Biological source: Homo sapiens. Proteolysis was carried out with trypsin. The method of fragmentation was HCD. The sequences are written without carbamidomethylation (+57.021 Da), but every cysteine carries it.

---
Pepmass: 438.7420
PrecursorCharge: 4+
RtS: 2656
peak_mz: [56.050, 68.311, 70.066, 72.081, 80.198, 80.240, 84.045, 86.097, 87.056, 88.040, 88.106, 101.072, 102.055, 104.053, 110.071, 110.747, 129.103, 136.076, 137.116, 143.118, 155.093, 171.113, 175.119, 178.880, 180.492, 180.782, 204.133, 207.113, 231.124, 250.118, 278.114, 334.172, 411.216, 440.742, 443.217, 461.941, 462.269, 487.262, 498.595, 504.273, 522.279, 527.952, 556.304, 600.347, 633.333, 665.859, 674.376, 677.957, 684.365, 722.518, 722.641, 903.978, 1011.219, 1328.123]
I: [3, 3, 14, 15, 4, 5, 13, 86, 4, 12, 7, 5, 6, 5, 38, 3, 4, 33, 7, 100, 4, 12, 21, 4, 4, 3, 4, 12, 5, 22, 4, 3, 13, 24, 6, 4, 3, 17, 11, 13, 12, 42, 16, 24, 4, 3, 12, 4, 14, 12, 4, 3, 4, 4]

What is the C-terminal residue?
R, that is, arginine.

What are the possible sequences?
GLAYLREKHQIMHR
Certainty: 99%

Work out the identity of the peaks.
y1 = 175.119, y3 = 443.217, y4 = 556.304, y5 = 684.365, y6++ = 411.216, y10++ = 674.376, y11+++ = 504.273, y12+++ = 527.952, b2 = 171.113, y5-NH3++ = 334.172, y10-NH3++ = 665.859, a2 = 143.118, immonium E-H2O = 84.045, immonium L/I = 86.097, immonium Q = 101.072, immonium E = 102.055, immonium M = 104.053, immonium H = 110.071, immonium Y = 136.076

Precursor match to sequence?
The theoretical m/z is 438.7426, which gives an error of -1.4 ppm.

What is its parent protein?
Dual specificity mitogen-activated protein kinase kinase 2 (MAP2K2, P36507), residues 180 to 193.